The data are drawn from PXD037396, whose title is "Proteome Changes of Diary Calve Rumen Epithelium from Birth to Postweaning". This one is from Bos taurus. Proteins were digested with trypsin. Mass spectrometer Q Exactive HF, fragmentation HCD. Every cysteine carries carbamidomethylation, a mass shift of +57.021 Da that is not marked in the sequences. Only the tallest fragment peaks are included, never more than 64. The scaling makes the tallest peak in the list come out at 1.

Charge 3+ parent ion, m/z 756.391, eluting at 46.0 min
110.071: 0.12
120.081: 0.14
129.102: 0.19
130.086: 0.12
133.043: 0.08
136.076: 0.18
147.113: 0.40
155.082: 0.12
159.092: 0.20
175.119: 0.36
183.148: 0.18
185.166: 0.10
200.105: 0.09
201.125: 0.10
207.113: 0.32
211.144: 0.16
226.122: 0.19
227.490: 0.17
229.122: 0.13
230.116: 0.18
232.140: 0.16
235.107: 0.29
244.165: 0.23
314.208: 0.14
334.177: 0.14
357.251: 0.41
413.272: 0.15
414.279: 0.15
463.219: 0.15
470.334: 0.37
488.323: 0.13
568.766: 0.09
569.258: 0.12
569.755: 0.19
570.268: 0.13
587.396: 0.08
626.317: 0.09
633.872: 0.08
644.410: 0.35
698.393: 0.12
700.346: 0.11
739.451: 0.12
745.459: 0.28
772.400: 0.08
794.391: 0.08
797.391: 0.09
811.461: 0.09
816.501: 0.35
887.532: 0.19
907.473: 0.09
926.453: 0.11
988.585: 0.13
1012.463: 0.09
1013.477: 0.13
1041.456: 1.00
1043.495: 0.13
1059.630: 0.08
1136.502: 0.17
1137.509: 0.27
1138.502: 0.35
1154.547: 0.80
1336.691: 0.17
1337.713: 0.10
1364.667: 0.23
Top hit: SFVEVTEEGTEATAATGVVITR (90%)
PTMs: none
Theoretical neutral mass: 2266.1329 Da
Share of listed intensity explained: 28%
Bonds covered: 12 of 21
Organism: Bos taurus
Order not fixed by the main ion series: S1-F2, V5-E11, V19-T21
Ions assigned:
110.071: 0.12 = unassigned
120.081: 0.14 = imm(F)
129.102: 0.19 = unassigned
130.086: 0.12 = unassigned
133.043: 0.08 = unassigned
136.076: 0.18 = unassigned
147.113: 0.40 = unassigned
155.082: 0.12 = unassigned
159.092: 0.20 = unassigned
175.119: 0.36 = y1
183.148: 0.18 = unassigned
185.166: 0.10 = unassigned
200.105: 0.09 = unassigned
201.125: 0.10 = unassigned
207.113: 0.32 = a2
211.144: 0.16 = unassigned
226.122: 0.19 = unassigned
227.490: 0.17 = unassigned
229.122: 0.13 = unassigned
230.116: 0.18 = internal ATG
232.140: 0.16 = unassigned
235.107: 0.29 = b2
244.165: 0.23 = unassigned
314.208: 0.14 = internal VIT
334.177: 0.14 = b3
357.251: 0.41 = unassigned
413.272: 0.15 = unassigned
414.279: 0.15 = unassigned
463.219: 0.15 = b4
470.334: 0.37 = unassigned
488.323: 0.13 = y4
568.766: 0.09 = unassigned
569.258: 0.12 = unassigned
569.755: 0.19 = unassigned
570.268: 0.13 = unassigned
587.396: 0.08 = y5
626.317: 0.09 = unassigned
633.872: 0.08 = unassigned
644.410: 0.35 = y6
698.393: 0.12 = unassigned
700.346: 0.11 = unassigned
739.451: 0.12 = unassigned
745.459: 0.28 = y7
772.400: 0.08 = unassigned
794.391: 0.08 = y16-NH3^2
797.391: 0.09 = unassigned
811.461: 0.09 = unassigned
816.501: 0.35 = y8
887.532: 0.19 = y9
907.473: 0.09 = unassigned
926.453: 0.11 = unassigned
988.585: 0.13 = y10
1012.463: 0.09 = unassigned
1013.477: 0.13 = unassigned
1041.456: 1.00 = unassigned
1043.495: 0.13 = unassigned
1059.630: 0.08 = y11
1136.502: 0.17 = unassigned
1137.509: 0.27 = unassigned
1138.502: 0.35 = unassigned
1154.547: 0.80 = unassigned
1336.691: 0.17 = unassigned
1337.713: 0.10 = unassigned
1364.667: 0.23 = unassigned
Probable co-eluting peptide: DEWLRPEDLPIK/2 at m/z 755.90, with y1 147.11, y3 357.25, y4 470.33, b5 700.35, b6 797.39, y7 811.46, b9 1154.55